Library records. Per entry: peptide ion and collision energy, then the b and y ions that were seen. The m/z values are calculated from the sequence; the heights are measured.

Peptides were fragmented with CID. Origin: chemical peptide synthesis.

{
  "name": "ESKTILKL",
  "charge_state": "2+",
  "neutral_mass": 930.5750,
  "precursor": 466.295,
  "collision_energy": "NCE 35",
  "peakList": [[802.540,1,"y7"],[800.488,24,"b7"],[715.508,12,"y6"],[672.393,29,"b6"],[587.413,40,"y5"],[559.309,9,"b5"],[486.365,14,"y4"],[446.225,4,"b4"],[401.773,100,"y7^2+"],[400.747,87,"b7^2+"],[373.281,26,"y3"],[358.257,18,"y6^2+"],[345.177,4,"b3"],[336.700,1,"b6^2+"],[260.197,46,"y2"],[217.082,4,"b2"],[132.102,1,"y1"]]
}

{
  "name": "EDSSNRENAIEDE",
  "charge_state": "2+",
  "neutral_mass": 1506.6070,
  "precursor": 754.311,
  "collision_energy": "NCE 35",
  "peakList": [[1263.545,2,"y11"],[1245.534,30,"b11"],[1176.513,2,"y10"],[1116.492,100,"b10"],[1089.481,1,"y9"],[1003.408,36,"b9"],[975.438,4,"y8"],[932.370,16,"b8"],[819.337,5,"y7"],[818.328,8,"b7"],[690.294,11,"y6"],[689.285,13,"b6"],[680.784,43,"b12^2+"],[632.276,18,"y11^2+"],[623.271,29,"b11^2+"],[588.760,2,"y10^2+"],[576.251,9,"y5"],[558.749,6,"b10^2+"],[545.244,2,"y9^2+"],[505.214,17,"y4"],[502.207,6,"b9^2+"],[488.223,1,"y8^2+"],[392.130,24,"y3"],[263.087,15,"y2"],[245.077,5,"b2"]]
}

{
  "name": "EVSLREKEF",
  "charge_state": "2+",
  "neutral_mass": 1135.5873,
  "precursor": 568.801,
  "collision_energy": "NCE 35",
  "peakList": [[971.516,3,"b8"],[908.484,29,"y7"],[842.473,32,"b7"],[821.452,4,"y6"],[714.378,8,"b6"],[708.367,5,"y5"],[585.336,4,"b5"],[552.266,7,"y4"],[504.280,23,"y8^2+"],[486.261,100,"b8^2+"],[454.745,27,"y7^2+"],[429.234,4,"b4"],[423.224,8,"y3"],[421.740,4,"b7^2+"],[411.229,4,"y6^2+"],[295.129,4,"y2"],[229.118,5,"b2"],[166.086,4,"y1"]]
}

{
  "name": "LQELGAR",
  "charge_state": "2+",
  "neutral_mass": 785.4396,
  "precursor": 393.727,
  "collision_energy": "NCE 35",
  "peakList": [[673.363,5,"y6"],[545.304,100,"y5"],[484.277,5,"b4"],[416.262,17,"y4"],[371.193,12,"b3"],[337.185,8,"y6^2+"],[303.178,13,"y3"],[242.150,43,"b2"],[208.634,4,"y4^2+"],[175.119,2,"y1"]]
}

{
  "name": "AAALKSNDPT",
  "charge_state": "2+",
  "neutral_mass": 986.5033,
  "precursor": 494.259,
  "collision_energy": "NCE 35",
  "peakList": [[868.452,5,"b9"],[845.436,43,"y8"],[774.399,24,"y7"],[771.400,100,"b8"],[661.315,54,"y6"],[656.373,14,"b7"],[542.330,7,"b6"],[533.220,13,"y5"],[458.740,8,"y9^2+"],[455.298,17,"b5"],[446.188,4,"y4"],[434.730,25,"b9^2+"],[423.222,82,"y8^2+"],[387.703,1,"y7^2+"],[386.203,3,"b8^2+"],[332.145,10,"y3"],[328.690,5,"b7^2+"],[327.203,24,"b4"],[217.118,57,"y2"],[214.119,18,"b3"],[143.081,3,"b2"]]
}

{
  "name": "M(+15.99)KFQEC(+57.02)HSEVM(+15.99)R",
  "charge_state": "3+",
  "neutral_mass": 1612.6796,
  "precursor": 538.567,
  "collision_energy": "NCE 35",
  "peakList": [[840.338,6,"b6"],[774.356,6,"y6"],[733.829,9,"y11^2+"],[720.291,3,"b11^2+"],[680.307,15,"b5"],[669.782,100,"y10^2+"],[637.297,47,"y5"],[597.239,6,"b9^2+"],[596.248,9,"y9^2+"],[550.265,6,"y4"],[532.718,24,"b8^2+"],[489.202,26,"b7^2+"],[467.697,44,"y7^2+"],[423.206,6,"b3"],[421.223,6,"y3"],[387.682,9,"y6^2+"],[276.138,12,"b2"],[212.107,6,"b3^2+"]]
}

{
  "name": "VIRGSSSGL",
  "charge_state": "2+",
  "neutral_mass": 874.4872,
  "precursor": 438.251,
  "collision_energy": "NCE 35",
  "peakList": [[776.426,7,"y8"],[744.400,92,"b8"],[687.378,94,"b7"],[663.342,100,"y7"],[600.346,39,"b6"],[513.314,25,"b5"],[507.241,26,"y6"],[450.219,1,"y5"],[426.282,5,"b4"],[388.717,2,"y8^2+"],[372.704,28,"b8^2+"],[369.261,34,"b3"],[363.187,32,"y4"],[344.193,3,"b7^2+"],[276.155,20,"y3"],[213.645,4,"b4^2+"],[213.160,24,"b2"],[189.123,50,"y2"],[132.102,16,"y1"]]
}

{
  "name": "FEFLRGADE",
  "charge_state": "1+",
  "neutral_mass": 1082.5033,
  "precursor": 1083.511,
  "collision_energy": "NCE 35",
  "peakList": [[936.442,100,"y8"],[821.430,3,"b7"],[807.400,16,"y7"],[693.372,7,"b5"],[660.331,6,"y6"],[424.187,2,"b3"]]
}